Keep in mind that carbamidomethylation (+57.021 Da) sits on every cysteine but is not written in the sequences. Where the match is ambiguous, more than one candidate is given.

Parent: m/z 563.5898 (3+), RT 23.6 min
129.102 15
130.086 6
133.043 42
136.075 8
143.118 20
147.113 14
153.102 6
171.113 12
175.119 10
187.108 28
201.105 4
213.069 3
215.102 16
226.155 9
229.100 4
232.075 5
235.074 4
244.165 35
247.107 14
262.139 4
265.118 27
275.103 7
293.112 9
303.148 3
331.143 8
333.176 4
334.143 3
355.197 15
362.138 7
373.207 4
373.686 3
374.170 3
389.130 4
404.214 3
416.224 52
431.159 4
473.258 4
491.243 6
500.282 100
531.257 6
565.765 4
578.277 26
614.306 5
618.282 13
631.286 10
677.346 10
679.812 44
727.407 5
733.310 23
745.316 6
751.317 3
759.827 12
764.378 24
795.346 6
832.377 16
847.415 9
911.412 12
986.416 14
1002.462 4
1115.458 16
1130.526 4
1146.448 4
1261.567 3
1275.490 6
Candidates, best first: {"VACPMQTRPCDEPK": "very strong"}
Molecular formula: C68H113N21O23S3; Precursor error: -0.3 ppm; Explained intensity: 40%; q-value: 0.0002; Precursor neutral mass: 1687.748 Da; Residues whose order the peaks leave open: T7-R8, P9-D11
Matched peaks: {"129.102": "y(1)-H2O", "130.086": "y(1)-NH3", "133.043": "imm C(cam)", "143.118": "a(2)", "147.113": "y(1)", "153.102": "b(2)-H2O", "171.113": "b(2)", "187.108": "y(3)^2", "226.155": "y(2)-H2O", "244.165": "y(2)", "303.148": "a(3)", "331.143": "b(3)", "355.197": "y(3)-H2O", "373.207": "y(3)", "389.130": "CPM internal", "565.765": "y(9)^2", "614.306": "PMQTR internal", "631.286": "y(10)^2", "679.812": "y(11)^2", "745.316": "y(6)", "751.317": "y(12)-NH3^2", "759.827": "y(12)^2", "795.346": "y(13)^2", "1002.462": "y(8)", "1130.526": "y(9)", "1261.567": "y(10)"}
Apparently also in the isolation window: DVM(ox)SVSSAADK/2 at m/z 563.26, with b(2) 215.102, y(2) 262.139, y(3) 333.176, b(3) 362.138, y(4) 404.214, y(5) 491.243, y(6) 578.277, y(7) 677.346, y(8) 764.378, y(9) 911.412

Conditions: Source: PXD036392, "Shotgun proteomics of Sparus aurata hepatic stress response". Biological source: Sparus aurata. Conditions of this sample: material: liver; trial: net handling; time: 45 days. Peptides were generated by digestion with trypsin. The experiment used Q Exactive as its mass spectrometer.